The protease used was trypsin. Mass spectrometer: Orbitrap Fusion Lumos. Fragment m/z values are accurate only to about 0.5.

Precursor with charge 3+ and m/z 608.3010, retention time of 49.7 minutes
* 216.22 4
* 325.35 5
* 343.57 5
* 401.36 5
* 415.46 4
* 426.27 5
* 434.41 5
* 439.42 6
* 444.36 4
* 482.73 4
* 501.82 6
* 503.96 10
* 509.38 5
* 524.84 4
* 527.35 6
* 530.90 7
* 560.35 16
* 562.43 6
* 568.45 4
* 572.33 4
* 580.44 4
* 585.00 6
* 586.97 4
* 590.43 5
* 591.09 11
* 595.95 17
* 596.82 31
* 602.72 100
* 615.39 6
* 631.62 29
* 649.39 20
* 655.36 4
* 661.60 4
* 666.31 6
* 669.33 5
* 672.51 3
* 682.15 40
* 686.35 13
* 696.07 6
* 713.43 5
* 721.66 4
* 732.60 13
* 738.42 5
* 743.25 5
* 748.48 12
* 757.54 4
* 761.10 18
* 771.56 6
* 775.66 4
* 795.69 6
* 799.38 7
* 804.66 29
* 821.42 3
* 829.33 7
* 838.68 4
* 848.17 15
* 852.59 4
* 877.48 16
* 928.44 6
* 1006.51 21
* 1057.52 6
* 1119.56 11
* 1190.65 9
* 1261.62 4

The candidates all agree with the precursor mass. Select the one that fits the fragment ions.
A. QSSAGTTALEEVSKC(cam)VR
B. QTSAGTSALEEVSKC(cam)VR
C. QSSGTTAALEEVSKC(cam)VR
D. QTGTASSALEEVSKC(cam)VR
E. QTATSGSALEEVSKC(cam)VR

C (QSSGTTAALEEVSKC(cam)VR).

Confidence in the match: very strong
Peaks accounted for:
216.22	b2
325.35	y5^2
503.96	y8^2
560.35	y9^2
562.43	y4
595.95	y10^2
602.72	p-H2O^3
615.39	b7-H2O
631.62	y11^2 or b13^2
649.39	y5
682.15	y12^2
686.35	b8-H2O or b14-H2O^2
732.60	y13^2
748.48	y6
761.10	y14^2
799.38	b9-H2O
804.66	y15^2
848.17	y16^2
877.48	y7
928.44	b10-H2O
1006.51	y8
1057.52	b11-H2O
1119.56	y9
1190.65	y10